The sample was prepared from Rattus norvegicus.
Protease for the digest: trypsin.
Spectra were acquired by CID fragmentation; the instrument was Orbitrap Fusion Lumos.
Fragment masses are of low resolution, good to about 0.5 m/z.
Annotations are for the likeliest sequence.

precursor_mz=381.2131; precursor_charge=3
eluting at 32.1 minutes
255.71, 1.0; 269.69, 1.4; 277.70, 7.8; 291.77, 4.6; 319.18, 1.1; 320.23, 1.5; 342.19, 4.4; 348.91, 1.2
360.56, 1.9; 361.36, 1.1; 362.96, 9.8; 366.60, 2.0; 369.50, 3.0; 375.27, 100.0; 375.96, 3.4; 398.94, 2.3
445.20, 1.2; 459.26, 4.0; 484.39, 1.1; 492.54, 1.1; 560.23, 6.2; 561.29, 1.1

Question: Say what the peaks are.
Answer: 291.77: b3^2, 342.19: b4^2, 375.27: parent-H2O^3, 459.26: y4, 560.23: y5, 561.29: y5 M+1

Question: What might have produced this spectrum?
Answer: [+229.1629]-NTHTGQVR, probability 0.95